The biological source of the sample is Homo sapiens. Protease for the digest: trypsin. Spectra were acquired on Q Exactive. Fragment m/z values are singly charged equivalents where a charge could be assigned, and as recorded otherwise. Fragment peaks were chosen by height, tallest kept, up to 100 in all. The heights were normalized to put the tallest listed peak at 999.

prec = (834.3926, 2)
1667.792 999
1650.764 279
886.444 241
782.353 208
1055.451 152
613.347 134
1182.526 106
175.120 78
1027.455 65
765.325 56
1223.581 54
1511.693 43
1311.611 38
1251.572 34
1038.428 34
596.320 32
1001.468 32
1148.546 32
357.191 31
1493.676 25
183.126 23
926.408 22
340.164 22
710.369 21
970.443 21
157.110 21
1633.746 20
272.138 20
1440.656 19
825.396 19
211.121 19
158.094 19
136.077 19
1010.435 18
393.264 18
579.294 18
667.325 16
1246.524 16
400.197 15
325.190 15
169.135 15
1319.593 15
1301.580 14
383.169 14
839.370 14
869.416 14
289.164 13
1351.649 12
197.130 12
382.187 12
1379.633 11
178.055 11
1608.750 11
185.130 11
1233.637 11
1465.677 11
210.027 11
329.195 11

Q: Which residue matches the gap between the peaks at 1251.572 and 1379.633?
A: That is a gap of 128.061, so it matches glutamine (Q) (residue mass 128.059).

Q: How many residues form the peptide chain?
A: Residues: 14.

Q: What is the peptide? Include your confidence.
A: RAEYFDGSEPVQNR
P(correct): 99%

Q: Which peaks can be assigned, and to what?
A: 1667.792 precursor; 886.444 y8; 782.353 b6; 1055.451 b9; 613.347 y5; 175.120 y1; 1027.455 a9; 765.325 b6-17; 1223.581 a11; 1511.693 y13; 1311.611 y11; 1251.572 b11; 1038.428 b9-17; 596.320 y5-17; 1001.468 y9; 1148.546 y10; 357.191 b3; 1493.676 b13; 926.408 b8; 340.164 b3-17; 157.110 y1-18; 272.138 y2-17; 1440.656 y12; 825.396 precursor-18^2; 211.121 b2-17; 158.094 y1-17; 136.077 immonium Y; 667.325 b5; 400.197 y3-17; 325.190 int. PVQ; 169.135 int. PV-28; 839.370 b7; 869.416 y8-17; 289.164 y2; 197.130 int. PV; 1379.633 b12; 1465.677 a13; 329.195 a3

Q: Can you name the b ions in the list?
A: b3, b5, b6, b7, b8, b9, b11, b12 and b13.

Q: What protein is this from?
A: Pre-mRNA-splicing factor SYF1 (XAB2, Q9HCS7), residues 466 to 479.

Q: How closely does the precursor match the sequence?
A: Calculation gives m/z 834.3922, hence an error of +0.4 ppm.

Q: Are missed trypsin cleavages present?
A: The chain stayed uncut after R1, which makes 1.